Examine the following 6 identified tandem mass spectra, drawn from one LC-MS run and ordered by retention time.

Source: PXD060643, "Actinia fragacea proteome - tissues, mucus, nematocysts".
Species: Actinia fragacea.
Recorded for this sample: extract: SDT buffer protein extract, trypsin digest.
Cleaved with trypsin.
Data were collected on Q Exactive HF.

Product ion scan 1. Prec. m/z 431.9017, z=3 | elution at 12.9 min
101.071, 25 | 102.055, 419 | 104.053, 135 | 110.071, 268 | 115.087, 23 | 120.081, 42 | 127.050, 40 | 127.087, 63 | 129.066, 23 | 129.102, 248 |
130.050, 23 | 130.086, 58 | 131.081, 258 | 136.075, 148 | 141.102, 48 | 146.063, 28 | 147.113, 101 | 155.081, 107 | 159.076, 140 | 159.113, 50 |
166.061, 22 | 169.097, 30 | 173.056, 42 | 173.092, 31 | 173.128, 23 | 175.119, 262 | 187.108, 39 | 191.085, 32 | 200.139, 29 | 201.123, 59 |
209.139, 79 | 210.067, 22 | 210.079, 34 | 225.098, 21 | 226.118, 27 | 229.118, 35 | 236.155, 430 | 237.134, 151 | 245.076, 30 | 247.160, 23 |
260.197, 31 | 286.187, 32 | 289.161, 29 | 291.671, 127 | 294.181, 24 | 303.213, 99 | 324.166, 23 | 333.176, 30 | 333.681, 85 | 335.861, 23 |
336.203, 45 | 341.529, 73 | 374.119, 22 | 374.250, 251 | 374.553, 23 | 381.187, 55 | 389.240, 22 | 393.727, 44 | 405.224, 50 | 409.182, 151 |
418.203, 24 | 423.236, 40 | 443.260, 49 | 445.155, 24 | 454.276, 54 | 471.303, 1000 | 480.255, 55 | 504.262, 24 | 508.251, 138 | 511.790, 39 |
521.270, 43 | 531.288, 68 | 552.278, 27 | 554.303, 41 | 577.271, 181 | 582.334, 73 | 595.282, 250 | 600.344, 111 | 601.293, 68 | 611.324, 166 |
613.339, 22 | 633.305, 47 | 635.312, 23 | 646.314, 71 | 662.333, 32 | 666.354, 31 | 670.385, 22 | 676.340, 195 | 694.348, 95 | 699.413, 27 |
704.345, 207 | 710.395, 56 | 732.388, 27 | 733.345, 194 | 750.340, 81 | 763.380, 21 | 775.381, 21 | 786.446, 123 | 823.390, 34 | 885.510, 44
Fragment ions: 175.119 y1+ +R, 303.213 y2+ +K, 374.250 y3+ +A, 471.303 y4+ +P, 236.155 y4++, 600.344 y5+ +E, 699.413 y6+ +V, 786.446 y7+ +S, 393.727 y7++, 885.510 y8+ +V, 443.260 y8++, 511.790 y9++ +H, 341.529 y9+++, 374.553 y10+++ +V, 173.056 b2+ +GD, 409.182 b4+ +VH, 508.251 b5+ +V, 595.282 b6+ +S, 694.348 b7+ +V, 823.390 b8+ +E, 286.187 y2-NH3+, 454.276 y4-NH3+, 582.334 y5-H2O+, 291.671 y5-H2O++, 577.271 b6-H2O+, 676.340 b7-H2O+, 381.187 a4+, 480.255 a5+, 666.354 a7+, 141.102 internal-PA-CO, 159.113 internal-VS-CO, 169.097 internal-PA, 187.108 internal-VS, 200.139 internal-AK, 201.123 internal-VE-CO, 209.139 internal-VH-CO, 229.118 internal-VE, 237.134 internal-VH, 324.166 internal-HVS, 336.203 internal-VHV, 423.236 internal-VHVS, 102.055 imm. E, 110.071 imm. H
Best candidate: GDVHVSVEPAKR
P(correct): 0.99

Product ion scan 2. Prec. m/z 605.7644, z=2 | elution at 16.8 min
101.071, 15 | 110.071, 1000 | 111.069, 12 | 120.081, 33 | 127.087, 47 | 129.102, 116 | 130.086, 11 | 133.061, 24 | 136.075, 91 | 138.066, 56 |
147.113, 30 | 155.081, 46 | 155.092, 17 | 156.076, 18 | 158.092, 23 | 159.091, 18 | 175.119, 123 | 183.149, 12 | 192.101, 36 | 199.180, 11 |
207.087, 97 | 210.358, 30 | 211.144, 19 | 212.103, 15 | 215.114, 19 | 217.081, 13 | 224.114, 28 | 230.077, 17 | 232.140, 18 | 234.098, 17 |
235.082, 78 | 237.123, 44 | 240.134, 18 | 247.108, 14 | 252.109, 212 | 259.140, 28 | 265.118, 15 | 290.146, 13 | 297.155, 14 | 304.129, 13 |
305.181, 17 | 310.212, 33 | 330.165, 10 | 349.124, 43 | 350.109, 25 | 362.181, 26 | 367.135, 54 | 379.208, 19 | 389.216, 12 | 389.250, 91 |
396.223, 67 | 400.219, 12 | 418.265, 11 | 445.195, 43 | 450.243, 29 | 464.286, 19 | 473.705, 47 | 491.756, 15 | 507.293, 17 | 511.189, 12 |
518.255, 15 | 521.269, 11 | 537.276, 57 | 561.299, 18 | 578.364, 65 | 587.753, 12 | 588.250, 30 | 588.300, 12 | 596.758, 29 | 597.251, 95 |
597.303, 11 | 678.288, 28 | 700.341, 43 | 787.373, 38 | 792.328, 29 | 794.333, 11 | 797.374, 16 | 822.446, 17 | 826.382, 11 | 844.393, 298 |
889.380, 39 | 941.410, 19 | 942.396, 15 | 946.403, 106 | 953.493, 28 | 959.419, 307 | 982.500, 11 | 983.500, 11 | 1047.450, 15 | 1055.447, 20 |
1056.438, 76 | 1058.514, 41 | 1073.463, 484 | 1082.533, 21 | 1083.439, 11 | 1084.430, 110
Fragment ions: 175.119 y1+ +R, 290.146 y2+ +D, 389.216 y3+ +V, 518.255 y4+ +E, 678.288 y5+ +C[Carbamidomethyl], 792.328 y6+ +N, 889.380 y7+ +P, 445.195 y7++, 946.403 y8+ +G, 473.705 y8++, 1047.450 y9+ +T, 265.118 b2+ +YT, 158.092 y1-NH3+, 247.108 b2-H2O+, 304.129 b3-H2O+, 237.123 a2+, 596.758 precursor-H2O++, 597.251 precursor-NH3++, 136.075 imm. Y
Best candidate: YTGPNC[Carbamidomethyl]EVDR
P(correct): 0.99

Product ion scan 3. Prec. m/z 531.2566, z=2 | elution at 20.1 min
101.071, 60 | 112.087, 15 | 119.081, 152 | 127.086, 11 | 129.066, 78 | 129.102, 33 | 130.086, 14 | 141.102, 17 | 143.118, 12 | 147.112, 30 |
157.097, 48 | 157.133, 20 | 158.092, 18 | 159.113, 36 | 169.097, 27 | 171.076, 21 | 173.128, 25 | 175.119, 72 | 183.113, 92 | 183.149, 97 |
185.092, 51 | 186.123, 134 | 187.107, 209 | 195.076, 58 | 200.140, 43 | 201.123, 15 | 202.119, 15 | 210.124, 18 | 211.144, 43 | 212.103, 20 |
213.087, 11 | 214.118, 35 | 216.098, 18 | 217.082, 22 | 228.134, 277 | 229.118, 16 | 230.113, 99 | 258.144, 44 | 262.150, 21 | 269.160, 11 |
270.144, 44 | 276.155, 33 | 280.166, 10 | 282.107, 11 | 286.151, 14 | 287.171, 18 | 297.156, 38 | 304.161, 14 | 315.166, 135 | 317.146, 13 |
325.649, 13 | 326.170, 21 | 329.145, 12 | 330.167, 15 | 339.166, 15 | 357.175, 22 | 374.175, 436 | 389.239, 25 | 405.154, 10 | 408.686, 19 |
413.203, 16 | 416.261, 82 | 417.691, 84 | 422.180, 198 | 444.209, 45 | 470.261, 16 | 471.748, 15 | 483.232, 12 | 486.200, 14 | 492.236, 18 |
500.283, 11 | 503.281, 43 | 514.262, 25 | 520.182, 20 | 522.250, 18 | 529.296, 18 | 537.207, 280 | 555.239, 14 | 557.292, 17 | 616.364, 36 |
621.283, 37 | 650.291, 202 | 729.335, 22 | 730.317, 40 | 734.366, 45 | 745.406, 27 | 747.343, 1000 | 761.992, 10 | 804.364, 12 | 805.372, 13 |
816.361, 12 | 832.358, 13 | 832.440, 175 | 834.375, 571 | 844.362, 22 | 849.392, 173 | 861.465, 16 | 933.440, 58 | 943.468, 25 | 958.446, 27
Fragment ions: 175.119 y1+ +R, 262.150 y2+ +S, 422.180 y3+ +C[Carbamidomethyl], 537.207 y4+ +D, 650.291 y5+ +I, 325.649 y5++, 747.343 y6+ +P, 374.175 y6++, 834.375 y7+ +S, 417.691 y7++, 933.440 y8+ +V, 129.066 b2+ +GA, 228.134 b3+ +V, 315.166 b4+ +S, 158.092 y1-NH3+, 405.154 y3-NH3+, 520.182 y4-NH3+, 729.335 y6-H2O+, 730.317 y6-NH3+, 816.361 y7-H2O+, 408.686 y7-H2O++, 210.124 b3-H2O+, 297.156 b4-H2O+, 101.071 a2+, 200.140 a3+, 287.171 a4+, 522.250 precursor-H2O++, 157.097 internal-SP-CO, 159.113 internal-VS-CO, 169.097 internal-VS-H2O, 183.149 internal-PI-CO, 185.092 internal-SP, 187.107 internal-VS, 201.123 internal-ID-CO, 211.144 internal-PI, 229.118 internal-ID, 258.144 internal-AVS, 326.170 internal-PID, 413.203 internal-SPID, 486.200 internal-PIDC[Carbamidomethyl], 112.087 imm. R-NH3
Best candidate: GAVSPIDC[Carbamidomethyl]SR
P(correct): 0.99

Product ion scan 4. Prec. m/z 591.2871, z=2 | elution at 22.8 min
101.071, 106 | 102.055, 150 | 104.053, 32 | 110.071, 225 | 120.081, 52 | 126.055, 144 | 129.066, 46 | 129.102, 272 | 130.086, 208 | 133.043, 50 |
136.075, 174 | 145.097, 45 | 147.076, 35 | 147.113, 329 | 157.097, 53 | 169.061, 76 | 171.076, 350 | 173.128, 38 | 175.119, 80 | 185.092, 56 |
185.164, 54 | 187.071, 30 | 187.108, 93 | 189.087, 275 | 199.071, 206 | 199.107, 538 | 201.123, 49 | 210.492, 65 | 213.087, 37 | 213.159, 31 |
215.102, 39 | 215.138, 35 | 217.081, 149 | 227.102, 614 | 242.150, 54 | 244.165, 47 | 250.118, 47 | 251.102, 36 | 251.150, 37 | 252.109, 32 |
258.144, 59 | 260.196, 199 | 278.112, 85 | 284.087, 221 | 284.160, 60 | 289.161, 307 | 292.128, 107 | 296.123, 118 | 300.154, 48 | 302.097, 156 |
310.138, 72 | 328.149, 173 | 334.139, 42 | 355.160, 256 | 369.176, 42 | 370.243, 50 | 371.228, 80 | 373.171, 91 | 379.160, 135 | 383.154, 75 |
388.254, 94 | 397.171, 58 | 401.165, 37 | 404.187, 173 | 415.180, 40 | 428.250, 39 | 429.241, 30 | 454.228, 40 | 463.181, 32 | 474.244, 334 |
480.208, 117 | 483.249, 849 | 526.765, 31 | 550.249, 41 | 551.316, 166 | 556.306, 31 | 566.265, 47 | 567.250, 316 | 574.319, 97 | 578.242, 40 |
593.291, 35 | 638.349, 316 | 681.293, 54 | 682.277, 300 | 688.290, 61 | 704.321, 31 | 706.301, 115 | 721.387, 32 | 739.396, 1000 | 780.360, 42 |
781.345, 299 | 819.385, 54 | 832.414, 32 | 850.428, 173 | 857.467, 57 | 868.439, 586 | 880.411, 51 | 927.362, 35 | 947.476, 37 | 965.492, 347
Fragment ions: 147.113 y1+ +K, 260.196 y2+ +I, 388.254 y3+ +Q, 551.316 y4+ +Y, 638.349 y5+ +S, 739.396 y6+ +T, 868.439 y7+ +E, 965.492 y8+ +P, 483.249 y8++, 526.765 y9++ +S, 217.081 b2+ +ES, 129.102 y1-H2O+, 130.086 y1-NH3+, 370.243 y3-H2O+, 371.228 y3-NH3+, 721.387 y6-H2O+, 850.428 y7-H2O+, 947.476 y8-H2O+, 474.244 y8-H2O++, 199.071 b2-H2O+, 296.123 b3-H2O+, 102.055 a1+, 189.087 a2+, 157.097 internal-SP-CO, 185.092 internal-SP, 199.107 internal-PE-CO, 227.102 internal-PE, 242.150 internal-QI, 251.102 internal-SY, 292.128 internal-YQ, 310.138 internal-PET-H2O, 328.149 internal-PET, 379.160 internal-SYQ, 415.180 internal-SPET, 480.208 internal-TSYQ, 578.242 internal-PETSY, 706.301 internal-PETSYQ, 101.071 imm. Q, 136.075 imm. Y
Best candidate: ESPETSYQIK
P(correct): 0.99

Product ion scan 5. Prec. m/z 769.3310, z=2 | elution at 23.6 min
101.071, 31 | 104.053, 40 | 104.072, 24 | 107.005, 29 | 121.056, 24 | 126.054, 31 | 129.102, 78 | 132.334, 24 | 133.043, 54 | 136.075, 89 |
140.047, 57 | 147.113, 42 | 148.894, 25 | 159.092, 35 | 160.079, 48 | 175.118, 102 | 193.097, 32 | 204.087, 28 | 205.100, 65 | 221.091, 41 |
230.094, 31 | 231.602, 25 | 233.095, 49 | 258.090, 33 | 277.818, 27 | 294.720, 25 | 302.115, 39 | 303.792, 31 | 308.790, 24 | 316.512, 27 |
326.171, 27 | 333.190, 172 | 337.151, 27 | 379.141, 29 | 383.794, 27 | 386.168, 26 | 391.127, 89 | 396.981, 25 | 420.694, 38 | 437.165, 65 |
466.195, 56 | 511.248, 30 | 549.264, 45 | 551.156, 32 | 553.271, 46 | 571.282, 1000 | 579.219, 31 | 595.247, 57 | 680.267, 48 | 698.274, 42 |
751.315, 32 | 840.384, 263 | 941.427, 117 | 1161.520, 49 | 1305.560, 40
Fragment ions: 175.118 y1+ +R, 571.282 y5+, 840.384 y8+ +PGD, 420.694 y8++, 941.427 y9+ +T, 1161.520 y11+ +GY, 1305.560 y13+ +SG, 233.095 b2+ +MT, 698.274 b7+, 553.271 y5-H2O+, 302.115 b3-H2O+, 579.219 b6-H2O+, 680.267 b7-H2O+, 205.100 a2+, 193.097 internal-GY-CO, 221.091 internal-GY, 104.053 imm. M, 136.075 imm. Y
Best candidate: MTSGGYTPGDPPSDR
P(correct): 0.90

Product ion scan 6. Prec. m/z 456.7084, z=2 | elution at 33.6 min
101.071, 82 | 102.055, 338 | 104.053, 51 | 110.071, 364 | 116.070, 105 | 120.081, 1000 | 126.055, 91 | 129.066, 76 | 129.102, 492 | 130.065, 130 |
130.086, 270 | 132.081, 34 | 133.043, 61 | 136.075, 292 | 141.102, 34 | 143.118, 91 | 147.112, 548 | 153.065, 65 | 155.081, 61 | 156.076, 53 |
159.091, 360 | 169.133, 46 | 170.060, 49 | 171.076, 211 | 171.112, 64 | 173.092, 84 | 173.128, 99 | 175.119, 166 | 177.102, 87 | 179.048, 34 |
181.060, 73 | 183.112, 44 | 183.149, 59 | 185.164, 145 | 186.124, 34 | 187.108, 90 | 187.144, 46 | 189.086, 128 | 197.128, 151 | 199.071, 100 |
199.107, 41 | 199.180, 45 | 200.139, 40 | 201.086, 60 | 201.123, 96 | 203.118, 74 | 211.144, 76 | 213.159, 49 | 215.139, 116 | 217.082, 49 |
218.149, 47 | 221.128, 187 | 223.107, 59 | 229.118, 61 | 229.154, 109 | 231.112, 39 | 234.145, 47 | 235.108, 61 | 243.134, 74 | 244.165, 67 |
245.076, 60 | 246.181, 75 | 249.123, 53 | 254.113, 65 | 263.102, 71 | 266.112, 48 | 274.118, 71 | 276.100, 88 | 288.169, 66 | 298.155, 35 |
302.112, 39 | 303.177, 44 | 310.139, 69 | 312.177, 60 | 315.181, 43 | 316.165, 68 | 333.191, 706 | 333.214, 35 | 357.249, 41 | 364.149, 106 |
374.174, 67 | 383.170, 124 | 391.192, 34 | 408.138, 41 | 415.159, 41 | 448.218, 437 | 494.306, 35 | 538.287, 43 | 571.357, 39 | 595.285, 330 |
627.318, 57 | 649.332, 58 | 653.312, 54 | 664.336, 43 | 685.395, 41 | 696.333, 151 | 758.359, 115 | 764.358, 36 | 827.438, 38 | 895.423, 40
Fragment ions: 147.112 y1+ +K, 333.191 y2+ +W, 448.218 y3+ +D, 595.285 y4+ +F, 696.333 y5+ +T, 217.082 b2+ +ES, 129.102 y1-H2O+, 130.086 y1-NH3+, 315.181 y2-H2O+, 316.165 y2-NH3+, 199.071 b2-H2O+, 102.055 a1+, 189.086 a2+, 364.149 internal-TFD, 120.081 imm. F, 159.091 imm. W
Best candidate: ESTFDWK
P(correct): 0.99